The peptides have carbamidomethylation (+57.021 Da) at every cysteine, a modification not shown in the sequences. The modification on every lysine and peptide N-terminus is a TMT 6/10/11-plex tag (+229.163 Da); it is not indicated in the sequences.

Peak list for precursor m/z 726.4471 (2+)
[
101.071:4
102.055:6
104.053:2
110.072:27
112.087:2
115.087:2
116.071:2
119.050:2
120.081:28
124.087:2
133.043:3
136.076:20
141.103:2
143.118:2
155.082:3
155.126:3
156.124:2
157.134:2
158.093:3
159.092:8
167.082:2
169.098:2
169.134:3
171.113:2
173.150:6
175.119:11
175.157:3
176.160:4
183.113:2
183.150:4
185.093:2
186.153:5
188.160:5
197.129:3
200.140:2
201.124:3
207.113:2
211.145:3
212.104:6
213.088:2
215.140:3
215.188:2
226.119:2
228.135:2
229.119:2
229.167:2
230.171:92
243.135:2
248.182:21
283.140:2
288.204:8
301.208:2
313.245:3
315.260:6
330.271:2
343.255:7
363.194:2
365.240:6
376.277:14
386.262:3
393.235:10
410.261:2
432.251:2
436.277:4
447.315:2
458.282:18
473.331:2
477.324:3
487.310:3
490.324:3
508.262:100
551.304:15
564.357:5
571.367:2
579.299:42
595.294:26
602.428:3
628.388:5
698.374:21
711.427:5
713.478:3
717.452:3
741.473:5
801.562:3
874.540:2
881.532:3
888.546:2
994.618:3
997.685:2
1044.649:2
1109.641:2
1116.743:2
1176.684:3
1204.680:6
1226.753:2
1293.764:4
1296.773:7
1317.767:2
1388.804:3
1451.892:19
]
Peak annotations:
mz,ion
376.277,y1 +K
477.324,y2 +T
564.357,y3 +S
711.427,y4 +F
881.532,y6 +GL
994.618,y7 +L
1109.641,y8 +D
343.255,b1 +L
458.282,b2 +D
571.367,b3 +L
628.388,b4 +G
741.473,b5 +L
888.546,b6 +F
315.260,a1
713.478,a5
1451.892,precursor
120.081,imm. F
230.171,cleaved tag
Likeliest peptide: LDLGLFSTK 99%
Modifications: only the fixed ones
Theoretical neutral mass: 1450.8801 Da
Matched intensity: 31%
Cleavages seen: 8 of 8
Measured neutral mass: 1450.880 Da
Order taken from the database: none

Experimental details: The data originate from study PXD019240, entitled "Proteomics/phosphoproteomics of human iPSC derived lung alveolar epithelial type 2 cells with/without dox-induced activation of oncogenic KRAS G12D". The sample derives from Homo sapiens. Experimental condition: strain: iPSC line with NKX2-1 GFP and SFTPC tdTomato reporters; material: iPSC-derived alveolar epithelial type 2 cells; genotype: doxycycline-inducible KRAS G12D in AAVS1; extract: whole proteome; tmt mix: doxycycline vs vehicle. Proteolysis: trypsin. Spectrometer: Q Exactive HF-X. Multiply charged fragments may be listed at their singly charged m/z, since the data were charge-deconvoluted.